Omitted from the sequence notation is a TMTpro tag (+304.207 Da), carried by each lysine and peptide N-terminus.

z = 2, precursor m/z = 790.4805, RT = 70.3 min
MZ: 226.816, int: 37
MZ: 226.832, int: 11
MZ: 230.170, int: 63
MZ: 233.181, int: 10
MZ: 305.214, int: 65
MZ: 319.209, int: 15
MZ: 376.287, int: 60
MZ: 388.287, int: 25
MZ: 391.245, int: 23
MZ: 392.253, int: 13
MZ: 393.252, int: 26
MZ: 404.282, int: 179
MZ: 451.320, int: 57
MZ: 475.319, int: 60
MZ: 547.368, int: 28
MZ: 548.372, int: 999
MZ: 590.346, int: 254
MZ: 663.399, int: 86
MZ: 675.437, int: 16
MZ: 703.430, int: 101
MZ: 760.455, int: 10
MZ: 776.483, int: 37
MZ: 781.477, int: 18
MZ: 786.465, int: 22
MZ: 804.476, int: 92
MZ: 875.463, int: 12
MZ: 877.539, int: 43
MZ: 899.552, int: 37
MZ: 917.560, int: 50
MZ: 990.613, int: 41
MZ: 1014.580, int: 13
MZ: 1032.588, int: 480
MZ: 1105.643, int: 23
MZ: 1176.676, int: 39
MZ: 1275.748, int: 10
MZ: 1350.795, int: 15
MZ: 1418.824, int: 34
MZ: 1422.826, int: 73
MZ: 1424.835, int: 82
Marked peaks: 305.21 (whole tag), 376.29 (a1), 404.28 (b1), 451.32 (y1), 475.32 (b2), 548.37 (y2), 590.35 (b3), 663.40 (y3), 675.44 (a4), 703.43 (b4), 776.48 (y4), 781.48 (p-18^2), 786.47 (b5-18), 804.48 (b5), 899.55 (b6-18), 917.56 (b6), 990.61 (y6), 1014.58 (b7-18), 1032.59 (b7), 1105.64 (y7), 1176.68 (y8)
Matches:
- VADITLDPK [99%]
PTMs: only the fixed ones
Molecular formula: C59[13C]14H124N12[15N]4O21
Order not shown by the fragments: none

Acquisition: Enzyme: trypsin. Recorded on Orbitrap Fusion Lumos.